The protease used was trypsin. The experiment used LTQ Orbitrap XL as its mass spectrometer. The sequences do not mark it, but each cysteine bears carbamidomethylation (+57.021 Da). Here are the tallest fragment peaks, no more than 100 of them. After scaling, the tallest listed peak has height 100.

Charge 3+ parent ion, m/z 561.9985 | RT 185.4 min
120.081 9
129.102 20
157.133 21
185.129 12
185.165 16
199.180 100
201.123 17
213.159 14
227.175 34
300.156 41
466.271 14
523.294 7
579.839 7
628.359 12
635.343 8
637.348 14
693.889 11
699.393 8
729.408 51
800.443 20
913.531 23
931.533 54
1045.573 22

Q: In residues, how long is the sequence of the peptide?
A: Residue count: 15.

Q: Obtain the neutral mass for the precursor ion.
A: 1682.974 Da, from (m/z − 1.00728) × 3.

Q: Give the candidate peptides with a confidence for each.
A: IIAIDINPAKFEIAR
Confidence: 0.99

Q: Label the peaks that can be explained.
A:
mz,ion
635.343,y(5)
931.533,y(8) +PAK
466.271,y(8) 2+
1045.573,y(9) +N
523.294,y(9) 2+
579.839,y(10) 2+ +I
637.348,y(11) 2+ +D
693.889,y(12) 2+ +I
729.408,y(13) 2+ +A
227.175,b(2) +II
913.531,y(8)-H2O
199.180,a(2)
157.133,internal IA-CO
185.129,internal IA
300.156,internal AID
120.081,imm. F

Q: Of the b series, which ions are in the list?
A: b2.

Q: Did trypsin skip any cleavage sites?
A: 1 missed: after K10.

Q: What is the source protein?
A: S-(hydroxymethyl)glutathione dehydrogenase (frmA, Q88MF5), residues 216 to 230.

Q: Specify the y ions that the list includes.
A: y5, y8, y9, y10, y11, y12 and y13.